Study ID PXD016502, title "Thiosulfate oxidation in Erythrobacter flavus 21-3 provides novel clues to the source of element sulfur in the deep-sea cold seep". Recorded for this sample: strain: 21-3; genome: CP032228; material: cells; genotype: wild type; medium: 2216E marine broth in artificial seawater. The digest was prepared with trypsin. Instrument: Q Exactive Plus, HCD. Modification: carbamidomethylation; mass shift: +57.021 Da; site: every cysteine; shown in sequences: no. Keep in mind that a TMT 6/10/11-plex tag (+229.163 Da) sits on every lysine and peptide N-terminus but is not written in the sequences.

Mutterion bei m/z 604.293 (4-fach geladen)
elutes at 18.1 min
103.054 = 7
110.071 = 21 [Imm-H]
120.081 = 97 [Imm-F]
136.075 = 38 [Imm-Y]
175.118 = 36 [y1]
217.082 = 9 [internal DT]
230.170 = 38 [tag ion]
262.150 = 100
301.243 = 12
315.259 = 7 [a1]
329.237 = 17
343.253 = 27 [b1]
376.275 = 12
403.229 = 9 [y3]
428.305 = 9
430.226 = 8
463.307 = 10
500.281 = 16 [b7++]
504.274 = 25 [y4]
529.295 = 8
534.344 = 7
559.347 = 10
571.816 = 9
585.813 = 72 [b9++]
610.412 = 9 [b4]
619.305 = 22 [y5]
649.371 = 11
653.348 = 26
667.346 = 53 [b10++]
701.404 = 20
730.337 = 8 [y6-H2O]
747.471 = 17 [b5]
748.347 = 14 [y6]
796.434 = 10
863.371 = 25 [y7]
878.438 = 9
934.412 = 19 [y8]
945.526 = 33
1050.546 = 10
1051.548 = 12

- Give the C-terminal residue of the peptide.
  Arginine, symbol R.

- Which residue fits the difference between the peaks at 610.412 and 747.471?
  The gap comes to 137.059. The residue that fits is histidine (H), residue mass 137.059.

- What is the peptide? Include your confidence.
  IPVAHHDGNYFADEDTLDR - near certain

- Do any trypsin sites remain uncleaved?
  No, none.